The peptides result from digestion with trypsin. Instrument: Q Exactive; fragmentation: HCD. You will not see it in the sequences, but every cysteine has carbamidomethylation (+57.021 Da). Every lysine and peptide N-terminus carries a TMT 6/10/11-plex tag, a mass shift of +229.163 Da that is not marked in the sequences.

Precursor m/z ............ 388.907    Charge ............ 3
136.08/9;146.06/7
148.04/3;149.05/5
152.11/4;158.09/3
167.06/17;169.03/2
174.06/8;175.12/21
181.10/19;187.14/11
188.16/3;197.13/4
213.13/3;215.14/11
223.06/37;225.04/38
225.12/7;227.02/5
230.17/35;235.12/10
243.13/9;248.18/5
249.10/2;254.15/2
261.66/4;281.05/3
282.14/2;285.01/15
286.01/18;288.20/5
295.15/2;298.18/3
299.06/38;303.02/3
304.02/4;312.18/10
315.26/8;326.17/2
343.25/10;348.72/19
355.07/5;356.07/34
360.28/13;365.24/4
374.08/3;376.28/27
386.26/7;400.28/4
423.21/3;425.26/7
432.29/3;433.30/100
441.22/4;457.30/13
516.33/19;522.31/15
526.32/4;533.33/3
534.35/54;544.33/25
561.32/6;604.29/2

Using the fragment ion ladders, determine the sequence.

With a charge of 3+, the precursor at m/z 388.907 amounts to 1163.699 Da as a neutral molecule.

y series from the C-terminal end, starting value H2O + H+ (19.018):
y1 175.12: +156.10 = R
y2 288.20: +113.08 = L/I
y3 425.26: +137.06 = H
y4 522.31: +97.05 = P
Going from the last y ion to the whole peptide (MH+): 642.40 = a gap, left open

b series, read from the N-terminus, starting from a proton (1.007):
b1 343.25: +342.24 = L/I with the terminal +229.16
b2 400.28: +57.03 = G
b3 457.30: +57.02 = G
b4 544.33: +87.03 = S

Joining the ladders at b 544.33 and y 522.31: 99.07 = V

Match = LGGSVPHLR, mass (calc.) = 1163.698 Da. Telling L from I takes more than these masses.

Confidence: firm, 99%
Fragment ions: y1 175.12, y2 288.20, y3 425.26, y3++ 213.13, y4 522.31, y4++ 261.66, b1 343.25, b2 400.28, b3 457.30, b4 544.33, y1-NH3 158.09, b4-H2O 526.32, a1 315.26, a4 516.33, intact tag 230.17